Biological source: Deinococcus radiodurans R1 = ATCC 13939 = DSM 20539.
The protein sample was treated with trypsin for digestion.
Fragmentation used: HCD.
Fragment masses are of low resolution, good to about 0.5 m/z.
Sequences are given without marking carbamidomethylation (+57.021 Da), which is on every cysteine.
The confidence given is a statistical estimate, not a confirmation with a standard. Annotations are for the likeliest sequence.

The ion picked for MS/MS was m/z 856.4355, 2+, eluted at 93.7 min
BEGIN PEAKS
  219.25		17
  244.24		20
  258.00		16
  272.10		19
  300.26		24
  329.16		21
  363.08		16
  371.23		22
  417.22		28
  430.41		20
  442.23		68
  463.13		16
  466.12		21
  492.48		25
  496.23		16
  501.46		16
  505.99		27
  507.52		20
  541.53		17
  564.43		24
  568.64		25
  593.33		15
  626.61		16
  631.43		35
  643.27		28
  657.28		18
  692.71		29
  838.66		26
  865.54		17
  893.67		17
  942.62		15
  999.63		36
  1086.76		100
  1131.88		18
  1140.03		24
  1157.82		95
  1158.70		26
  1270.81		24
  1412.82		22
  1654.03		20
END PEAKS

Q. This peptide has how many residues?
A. Residue count: 16.

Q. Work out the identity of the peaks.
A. 564.43 = y4; 692.71 = y5 +Q; 942.62 = y7 +SY; 999.63 = y8 +G; 1086.76 = y9 +S; 1157.82 = y10 +A; 1270.81 = y11 +L; 1412.82 = y13 +AA; 300.26 = b3 +ALD; 371.23 = b4 +A; 442.23 = b5 +A; 626.61 = b7 +LA; 838.66 = y6-NH3; 272.10 = a3; 1158.70 = y10 iso1

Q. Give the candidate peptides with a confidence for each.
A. ALDAALASGSYQEFLR (prob. 99%)

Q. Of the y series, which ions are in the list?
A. y4, y5, y7, y8, y9, y10, y11 and y13.

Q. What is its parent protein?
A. V-type ATP synthase subunit C (atpC, Q9RWH0), residues 51 to 66.